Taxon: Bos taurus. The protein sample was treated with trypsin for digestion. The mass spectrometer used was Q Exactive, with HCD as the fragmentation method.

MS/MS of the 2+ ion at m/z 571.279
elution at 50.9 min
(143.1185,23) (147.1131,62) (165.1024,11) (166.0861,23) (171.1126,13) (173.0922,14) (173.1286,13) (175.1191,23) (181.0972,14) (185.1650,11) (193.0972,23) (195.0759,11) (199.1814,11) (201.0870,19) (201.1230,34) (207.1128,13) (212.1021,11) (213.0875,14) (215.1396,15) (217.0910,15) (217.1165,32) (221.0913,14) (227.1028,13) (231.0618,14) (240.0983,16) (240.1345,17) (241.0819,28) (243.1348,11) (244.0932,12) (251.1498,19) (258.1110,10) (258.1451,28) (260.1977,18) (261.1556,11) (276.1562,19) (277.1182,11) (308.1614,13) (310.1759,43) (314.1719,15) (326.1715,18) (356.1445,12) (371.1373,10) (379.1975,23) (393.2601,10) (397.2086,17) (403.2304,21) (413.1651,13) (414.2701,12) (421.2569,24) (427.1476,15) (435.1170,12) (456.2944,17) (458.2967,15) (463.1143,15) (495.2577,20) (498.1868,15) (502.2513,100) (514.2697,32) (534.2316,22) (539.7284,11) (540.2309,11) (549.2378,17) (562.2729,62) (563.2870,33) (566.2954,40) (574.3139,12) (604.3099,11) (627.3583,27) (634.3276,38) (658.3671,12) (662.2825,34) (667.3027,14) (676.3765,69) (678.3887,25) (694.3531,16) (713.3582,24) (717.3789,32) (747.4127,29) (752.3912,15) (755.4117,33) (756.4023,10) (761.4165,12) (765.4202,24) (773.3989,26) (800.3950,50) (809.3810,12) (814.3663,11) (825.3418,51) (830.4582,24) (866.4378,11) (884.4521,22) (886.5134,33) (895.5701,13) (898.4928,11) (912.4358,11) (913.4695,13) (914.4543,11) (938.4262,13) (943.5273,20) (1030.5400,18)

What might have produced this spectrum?
  QEEGALGFYK: 0.99

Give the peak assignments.
147.11 → y1
240.10 → b2-H2O
241.08 → b2-NH3
258.11 → b2
310.18 → y2
427.15 → b4-NH3
498.19 → b5-NH3
514.27 → y4
562.27 → prec-H2O²⁺
627.36 → y5
667.30 → b7-H2O
755.41 → y7
814.37 → b8-H2O
866.44 → y8-H2O
884.45 → y8
Apparently also in the isolation window: AVLHPTGPLYC[+57.0215]PEEK (3+), giving b2 171.11, y2 276.16, b4 421.26, y4 502.25, y5 662.28, b7 676.38, b9 886.51, y7 938.43